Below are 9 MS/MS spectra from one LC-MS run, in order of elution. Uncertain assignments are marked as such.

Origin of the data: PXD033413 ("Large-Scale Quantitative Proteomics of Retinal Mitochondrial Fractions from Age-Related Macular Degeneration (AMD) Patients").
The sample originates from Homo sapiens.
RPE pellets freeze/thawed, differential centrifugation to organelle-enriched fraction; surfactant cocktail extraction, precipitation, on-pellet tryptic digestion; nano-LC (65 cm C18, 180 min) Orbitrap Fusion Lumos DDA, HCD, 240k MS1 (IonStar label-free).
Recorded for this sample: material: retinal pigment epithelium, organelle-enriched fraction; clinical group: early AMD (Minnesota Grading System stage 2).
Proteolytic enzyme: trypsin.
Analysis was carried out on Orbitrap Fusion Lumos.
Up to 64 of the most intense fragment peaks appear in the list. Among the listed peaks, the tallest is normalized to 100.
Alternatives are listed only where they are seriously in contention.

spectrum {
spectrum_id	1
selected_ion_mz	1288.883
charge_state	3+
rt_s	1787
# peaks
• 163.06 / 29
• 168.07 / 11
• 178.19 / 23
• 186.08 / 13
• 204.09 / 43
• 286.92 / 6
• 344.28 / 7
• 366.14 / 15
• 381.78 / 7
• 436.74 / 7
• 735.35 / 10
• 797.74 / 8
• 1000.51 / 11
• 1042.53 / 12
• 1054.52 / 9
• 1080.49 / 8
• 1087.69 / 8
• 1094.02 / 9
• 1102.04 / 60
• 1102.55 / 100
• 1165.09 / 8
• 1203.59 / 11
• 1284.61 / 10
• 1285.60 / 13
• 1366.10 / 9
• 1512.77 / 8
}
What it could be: no confident match

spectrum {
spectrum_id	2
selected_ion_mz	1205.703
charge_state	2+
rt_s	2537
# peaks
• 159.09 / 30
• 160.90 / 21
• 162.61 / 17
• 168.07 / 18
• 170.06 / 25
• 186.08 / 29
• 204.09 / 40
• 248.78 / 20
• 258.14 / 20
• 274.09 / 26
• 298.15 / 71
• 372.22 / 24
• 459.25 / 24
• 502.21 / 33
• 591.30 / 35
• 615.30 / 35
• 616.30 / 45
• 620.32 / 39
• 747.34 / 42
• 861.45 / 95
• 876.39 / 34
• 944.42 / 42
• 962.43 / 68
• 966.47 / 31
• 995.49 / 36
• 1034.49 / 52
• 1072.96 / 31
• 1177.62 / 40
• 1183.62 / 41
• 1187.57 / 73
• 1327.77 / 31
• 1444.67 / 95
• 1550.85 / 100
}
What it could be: unassigned

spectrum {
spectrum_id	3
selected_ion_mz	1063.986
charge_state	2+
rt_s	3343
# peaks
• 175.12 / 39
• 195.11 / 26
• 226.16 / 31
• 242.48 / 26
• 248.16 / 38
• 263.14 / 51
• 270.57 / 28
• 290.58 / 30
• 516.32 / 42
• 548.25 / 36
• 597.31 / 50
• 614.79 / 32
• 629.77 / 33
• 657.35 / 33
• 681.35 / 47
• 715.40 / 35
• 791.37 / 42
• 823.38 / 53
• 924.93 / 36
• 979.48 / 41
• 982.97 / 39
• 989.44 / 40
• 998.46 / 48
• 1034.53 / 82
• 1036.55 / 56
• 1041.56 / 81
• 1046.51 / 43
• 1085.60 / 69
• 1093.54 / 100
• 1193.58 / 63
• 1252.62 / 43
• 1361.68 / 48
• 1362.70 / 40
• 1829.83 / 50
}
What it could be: no confident match

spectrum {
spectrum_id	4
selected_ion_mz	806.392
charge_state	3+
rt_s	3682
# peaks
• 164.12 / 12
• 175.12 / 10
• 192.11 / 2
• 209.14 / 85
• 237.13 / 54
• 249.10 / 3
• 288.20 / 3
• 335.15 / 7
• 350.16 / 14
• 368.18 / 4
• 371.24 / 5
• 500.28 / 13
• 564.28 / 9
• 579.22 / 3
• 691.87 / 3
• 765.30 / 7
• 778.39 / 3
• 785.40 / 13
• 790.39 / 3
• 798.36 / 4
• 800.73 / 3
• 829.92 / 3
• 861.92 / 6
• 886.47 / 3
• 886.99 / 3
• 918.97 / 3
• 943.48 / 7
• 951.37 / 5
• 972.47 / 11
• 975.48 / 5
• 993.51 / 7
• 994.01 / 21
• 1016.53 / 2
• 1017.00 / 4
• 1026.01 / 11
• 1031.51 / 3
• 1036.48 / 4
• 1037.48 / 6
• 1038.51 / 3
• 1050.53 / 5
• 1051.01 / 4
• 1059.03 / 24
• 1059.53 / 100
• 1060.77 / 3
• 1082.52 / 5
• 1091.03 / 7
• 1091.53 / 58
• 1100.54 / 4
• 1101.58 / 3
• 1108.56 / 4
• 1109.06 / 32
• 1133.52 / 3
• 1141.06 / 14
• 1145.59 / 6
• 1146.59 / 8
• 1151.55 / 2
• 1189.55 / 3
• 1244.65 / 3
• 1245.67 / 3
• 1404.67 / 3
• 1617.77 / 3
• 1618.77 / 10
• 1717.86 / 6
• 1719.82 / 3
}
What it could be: unidentified

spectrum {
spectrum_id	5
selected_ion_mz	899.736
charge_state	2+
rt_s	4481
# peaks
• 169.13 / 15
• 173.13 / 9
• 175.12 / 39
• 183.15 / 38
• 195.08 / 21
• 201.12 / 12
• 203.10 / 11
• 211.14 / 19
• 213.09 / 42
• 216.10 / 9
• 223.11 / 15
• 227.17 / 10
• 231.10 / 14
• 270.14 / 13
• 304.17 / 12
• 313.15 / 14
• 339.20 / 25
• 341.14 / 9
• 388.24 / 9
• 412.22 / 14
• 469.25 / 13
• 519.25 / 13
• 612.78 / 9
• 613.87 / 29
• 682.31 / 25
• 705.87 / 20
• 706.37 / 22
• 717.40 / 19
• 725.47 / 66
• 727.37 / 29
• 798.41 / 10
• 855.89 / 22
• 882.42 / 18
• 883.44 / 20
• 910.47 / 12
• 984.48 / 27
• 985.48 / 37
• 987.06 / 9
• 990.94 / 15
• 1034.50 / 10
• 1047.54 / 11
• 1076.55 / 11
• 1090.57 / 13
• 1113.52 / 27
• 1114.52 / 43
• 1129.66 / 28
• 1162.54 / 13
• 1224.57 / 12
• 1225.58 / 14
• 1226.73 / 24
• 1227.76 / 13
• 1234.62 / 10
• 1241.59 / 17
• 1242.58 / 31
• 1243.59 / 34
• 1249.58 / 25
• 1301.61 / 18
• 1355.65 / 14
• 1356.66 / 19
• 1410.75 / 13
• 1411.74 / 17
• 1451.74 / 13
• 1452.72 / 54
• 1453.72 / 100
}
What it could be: no reliable match

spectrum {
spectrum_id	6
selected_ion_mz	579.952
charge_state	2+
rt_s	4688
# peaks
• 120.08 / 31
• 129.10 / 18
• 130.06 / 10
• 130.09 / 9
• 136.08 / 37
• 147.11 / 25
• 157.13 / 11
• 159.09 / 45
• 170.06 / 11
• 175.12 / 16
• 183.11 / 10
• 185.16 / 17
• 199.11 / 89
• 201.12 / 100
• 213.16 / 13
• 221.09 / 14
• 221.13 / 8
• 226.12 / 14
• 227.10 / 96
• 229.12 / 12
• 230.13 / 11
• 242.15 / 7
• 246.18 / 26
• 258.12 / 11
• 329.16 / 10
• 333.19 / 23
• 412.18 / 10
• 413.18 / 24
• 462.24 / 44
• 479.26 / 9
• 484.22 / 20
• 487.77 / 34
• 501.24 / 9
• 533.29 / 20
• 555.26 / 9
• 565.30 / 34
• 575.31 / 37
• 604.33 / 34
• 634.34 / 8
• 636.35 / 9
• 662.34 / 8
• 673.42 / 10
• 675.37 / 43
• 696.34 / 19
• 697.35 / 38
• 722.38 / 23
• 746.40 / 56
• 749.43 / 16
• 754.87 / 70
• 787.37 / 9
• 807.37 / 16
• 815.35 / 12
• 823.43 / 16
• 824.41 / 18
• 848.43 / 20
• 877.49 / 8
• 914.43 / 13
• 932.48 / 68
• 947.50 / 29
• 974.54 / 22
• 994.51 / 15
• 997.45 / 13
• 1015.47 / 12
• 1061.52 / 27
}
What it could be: no reliable match
A peptide near this m/z would explain some peaks: DLDADREVTFLEASR, 3+, precursor 579.62. Ions: y1 175.12, b2 229.12, y3 333.19, y5 575.31, y6 722.38, b7 815.35, y7 823.43, b9 1015.47

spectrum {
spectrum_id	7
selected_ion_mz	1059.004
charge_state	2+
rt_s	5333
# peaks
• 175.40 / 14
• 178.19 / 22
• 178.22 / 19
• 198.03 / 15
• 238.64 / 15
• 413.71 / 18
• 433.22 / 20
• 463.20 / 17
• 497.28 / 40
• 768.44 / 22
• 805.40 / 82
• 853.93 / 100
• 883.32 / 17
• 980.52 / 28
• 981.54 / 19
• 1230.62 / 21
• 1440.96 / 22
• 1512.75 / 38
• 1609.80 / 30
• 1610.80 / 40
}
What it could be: not identified

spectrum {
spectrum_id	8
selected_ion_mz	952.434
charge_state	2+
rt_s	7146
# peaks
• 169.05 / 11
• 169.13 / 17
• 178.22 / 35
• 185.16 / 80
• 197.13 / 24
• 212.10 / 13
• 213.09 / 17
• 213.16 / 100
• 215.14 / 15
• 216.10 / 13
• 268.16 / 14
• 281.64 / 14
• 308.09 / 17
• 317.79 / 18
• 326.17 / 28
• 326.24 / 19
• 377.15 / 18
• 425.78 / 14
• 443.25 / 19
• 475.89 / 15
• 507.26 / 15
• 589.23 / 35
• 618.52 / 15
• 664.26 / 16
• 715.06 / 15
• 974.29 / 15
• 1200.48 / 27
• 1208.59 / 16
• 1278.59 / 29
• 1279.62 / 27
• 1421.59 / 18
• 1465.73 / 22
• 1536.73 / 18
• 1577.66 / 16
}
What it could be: not identified

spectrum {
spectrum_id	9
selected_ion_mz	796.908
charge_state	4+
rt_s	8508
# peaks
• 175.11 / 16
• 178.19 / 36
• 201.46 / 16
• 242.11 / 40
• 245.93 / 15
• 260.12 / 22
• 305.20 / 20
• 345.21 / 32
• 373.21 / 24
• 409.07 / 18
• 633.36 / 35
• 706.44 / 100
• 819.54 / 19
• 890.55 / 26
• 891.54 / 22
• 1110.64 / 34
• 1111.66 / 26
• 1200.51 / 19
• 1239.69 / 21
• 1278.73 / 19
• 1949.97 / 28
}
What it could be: not identified